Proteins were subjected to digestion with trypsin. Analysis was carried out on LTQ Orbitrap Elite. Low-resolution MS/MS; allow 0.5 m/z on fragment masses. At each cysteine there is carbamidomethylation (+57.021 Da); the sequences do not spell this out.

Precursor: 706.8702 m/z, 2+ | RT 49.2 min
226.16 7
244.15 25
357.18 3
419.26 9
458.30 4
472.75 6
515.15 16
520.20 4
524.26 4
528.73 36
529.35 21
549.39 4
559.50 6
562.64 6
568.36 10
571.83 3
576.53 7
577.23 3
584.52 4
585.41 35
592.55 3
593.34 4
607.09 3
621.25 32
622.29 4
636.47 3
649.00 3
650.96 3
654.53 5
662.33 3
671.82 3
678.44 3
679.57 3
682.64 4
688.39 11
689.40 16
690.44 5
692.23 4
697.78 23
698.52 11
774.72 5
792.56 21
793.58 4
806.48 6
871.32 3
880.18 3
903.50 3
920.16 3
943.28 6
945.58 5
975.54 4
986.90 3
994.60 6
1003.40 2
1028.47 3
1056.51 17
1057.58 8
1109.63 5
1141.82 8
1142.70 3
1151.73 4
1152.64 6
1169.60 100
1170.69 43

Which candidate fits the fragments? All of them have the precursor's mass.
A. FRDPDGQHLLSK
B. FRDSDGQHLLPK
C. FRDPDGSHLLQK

Best fit: B
How many b and y ions does each candidate match? 4 for A, 15 for B and 4 for C.

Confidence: 0.99
Matched peaks: y2-H2O = 226.16 | y2 = 244.15 | y3 = 357.18 | b3 = 419.26 | b9(2+) = 528.73 | b10(2+) = 585.41 | a5 = 593.34 | b5 = 621.25 | b5+i = 622.29 | b6 = 678.44 | precursor-H2O(2+) = 697.78 | y7 = 792.56 | y7+i = 793.58 | b7 = 806.48 | y9 = 994.60 | b9 = 1056.51 | b9+i = 1057.58 | y10 = 1109.63 | b10-NH3 = 1152.64 | b10 = 1169.60 | b10+i = 1170.69